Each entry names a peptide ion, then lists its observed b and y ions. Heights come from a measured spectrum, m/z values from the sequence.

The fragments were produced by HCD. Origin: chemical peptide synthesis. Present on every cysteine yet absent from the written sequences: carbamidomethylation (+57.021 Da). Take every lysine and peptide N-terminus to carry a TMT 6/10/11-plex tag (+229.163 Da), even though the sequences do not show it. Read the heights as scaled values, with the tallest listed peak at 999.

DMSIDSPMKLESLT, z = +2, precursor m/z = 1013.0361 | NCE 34
791.381[999] b5
853.449[629] b11^2
345.197[619] b1
732.386[539] b9^2
896.965[519] b12^2
563.270[390] b3
788.928[320] b10^2
476.238[270] b2
953.507[240] b13^2
1234.691[240] y9
878.413[200] b6
676.354[160] b4
1147.659[140] y8
919.566[90] y6
1349.718[80] y10
1106.506[60] b8
775.421[50] y12^2
1549.834[50] y12
731.905[40] y11^2
975.465[30] b7
1462.802[30] y11
1680.875[30] y13
1050.607[20] y7

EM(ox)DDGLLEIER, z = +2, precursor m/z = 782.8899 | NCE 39
175.119[999] y1
829.478[869] y7
359.213[430] b1
417.246[340] y3
944.505[270] y8
906.408[120] b6
304.162[90] y2
793.324[90] b5
1059.532[90] y9
546.288[80] y4
659.372[50] y5
621.275[40] b3
736.302[40] b4
1148.534[40] b8
772.456[30] y6
1019.492[30] b7

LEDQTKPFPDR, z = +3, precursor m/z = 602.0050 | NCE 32
587.324[999] b3
175.119[769] y1
815.448[699] b10^2
609.346[609] y8^2
816.430[490] b5
709.408[210] b8^2
631.320[200] y5
343.254[90] b1
472.297[90] b2
731.380[80] y10^2
387.199[70] y3
666.859[70] y9^2
715.382[50] b4
494.793[40] y6^2
545.316[30] y7^2
635.874[30] b7^2
534.267[10] y4
988.578[10] y6

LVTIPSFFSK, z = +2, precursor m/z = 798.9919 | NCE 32
941.529[999] y6
543.370[559] b3
656.454[519] b4
343.254[370] b1
442.323[340] b2
1155.661[160] y8
463.308[130] y2
1254.729[120] y9
376.276[100] y1
610.376[90] y3
1054.613[90] y7
844.477[60] y5
757.445[50] y4
471.268[20] y6^2
840.539[20] b6
987.608[20] b7
1134.676[20] b8
1221.708[10] b9

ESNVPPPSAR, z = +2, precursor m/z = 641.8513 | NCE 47
560.288[999] b3
175.119[639] y1
659.356[500] b4
624.346[460] y6
359.213[240] b1
446.245[220] b2
527.294[210] y5
246.156[100] y2
430.241[90] y4
924.490[80] y9

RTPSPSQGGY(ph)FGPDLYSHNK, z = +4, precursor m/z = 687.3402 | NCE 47
490.319[999] y2
376.276[689] y1
549.299[579] b9^2
670.814[360] b10^2
627.378[270] y3
714.410[250] y4
314.192[220] y3^2
878.898[160] b14^2
386.271[140] b1
492.277[120] b7^2
772.858[110] b12^2
520.788[100] b8^2
357.708[80] y4^2
744.348[80] b11^2
428.248[70] b6^2
336.206[60] b4^2
877.473[60] y5
487.319[50] b2
855.489[50] b6

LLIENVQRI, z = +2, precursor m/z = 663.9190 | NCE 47
343.254[999] b1
456.338[929] b2
569.422[480] b3
698.465[470] b4
812.508[330] b5
871.500[180] y7
629.373[140] y5
758.416[130] y6
288.203[120] y2
984.584[100] y8
416.262[70] y3
515.330[50] y4
132.102[40] y1
911.576[40] b6

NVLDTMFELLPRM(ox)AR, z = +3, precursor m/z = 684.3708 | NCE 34
436.760[999] y7^2
175.119[842] y1
671.393[759] b4
344.213[710] b1
690.860[421] y11^2
772.440[337] b5
556.366[265] b3
246.156[253] y2
323.676[193] y5^2
903.481[132] b6
380.218[108] y6^2
646.345[84] y5
393.191[60] y3
804.915[60] y13^2
854.450[48] y14^2
574.816[36] y9^2
748.373[36] y12^2
501.282[24] y8^2
829.961[24] b12^2
549.293[12] y4
759.429[12] y6
872.513[12] y7
938.997[12] b14^2

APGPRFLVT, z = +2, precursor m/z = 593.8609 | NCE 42
301.207[999] b1
886.515[969] y8
455.282[629] b3
354.721[579] b5^2
484.798[310] b7^2
428.256[180] b6^2
968.588[150] b7
534.332[140] b8^2
732.440[80] y6
120.066[70] y1
398.260[70] b2
789.462[70] y7
219.134[60] y2
635.388[20] y5
708.435[10] b5
855.504[10] b6

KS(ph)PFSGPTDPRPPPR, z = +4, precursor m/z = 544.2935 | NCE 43
360.219[999] y6^2
466.277[430] y4
175.119[110] y1
369.224[70] y3
233.642[40] y4^2
272.172[40] y2
294.218[40] b1^2
311.693[30] y5^2
377.717[30] b2^2
587.428[20] b1
499.777[10] b4^2
622.378[10] y5

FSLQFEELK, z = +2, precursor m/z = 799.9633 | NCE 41
464.271[999] b2
376.276[729] y1
705.413[729] b4
377.239[669] b1
577.355[509] b3
489.360[460] y2
618.402[290] y3
981.524[280] b6
894.513[260] y5
1110.567[230] b7
852.482[220] b5
747.445[180] y4
1222.688[90] y8
1022.572[80] y6
1135.656[50] y7

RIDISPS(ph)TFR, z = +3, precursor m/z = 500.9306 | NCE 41
307.695[999] b3^2
175.119[280] y1
193.639[150] b1^2
407.753[100] b5^2
614.382[70] b3
322.187[50] y2
386.271[50] b1
590.302[50] b8^2
364.237[40] b4^2
423.235[40] y3
456.279[30] b6^2
250.181[20] b2^2
814.498[20] b5
499.355[10] b2
727.466[10] b4